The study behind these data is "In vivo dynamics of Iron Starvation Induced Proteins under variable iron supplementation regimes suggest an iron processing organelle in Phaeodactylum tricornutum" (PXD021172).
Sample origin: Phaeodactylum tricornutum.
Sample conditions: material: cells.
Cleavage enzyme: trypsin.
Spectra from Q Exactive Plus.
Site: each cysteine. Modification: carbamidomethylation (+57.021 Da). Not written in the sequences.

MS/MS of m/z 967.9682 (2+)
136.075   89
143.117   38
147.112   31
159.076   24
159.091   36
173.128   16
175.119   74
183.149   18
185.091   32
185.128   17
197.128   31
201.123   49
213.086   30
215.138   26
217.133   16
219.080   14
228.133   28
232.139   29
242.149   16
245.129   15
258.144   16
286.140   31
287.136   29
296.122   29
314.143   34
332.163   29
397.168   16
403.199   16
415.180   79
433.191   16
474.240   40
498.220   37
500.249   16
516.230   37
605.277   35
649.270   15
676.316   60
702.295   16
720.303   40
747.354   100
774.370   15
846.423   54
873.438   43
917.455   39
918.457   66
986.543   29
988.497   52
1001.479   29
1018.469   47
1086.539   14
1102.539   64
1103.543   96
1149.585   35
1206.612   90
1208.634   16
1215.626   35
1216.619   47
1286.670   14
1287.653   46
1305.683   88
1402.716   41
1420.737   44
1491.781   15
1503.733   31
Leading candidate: [+42.0106]-STTTTDALNAAVAAMNQGR
Confidence: firm, 99%
Elemental formula: C77H131N25O31S
Matched intensity: 40%
Observed mass: 1933.922 Da
Identified fragments:
y1	175.12
b2-H2O	213.09
y2	232.14
AAV internal	242.15
b4-H2O	415.18
b4	433.19
y4	474.24
b5-H2O	516.23
y5	605.28
b6	649.27
y6	676.32
b7-H2O	702.30
b7	720.30
y7	747.35
y8	846.42
y9	917.46
y10	988.50
b10	1018.47
y11	1102.54
y12	1215.63
y12 isotope	1216.62
y13	1286.67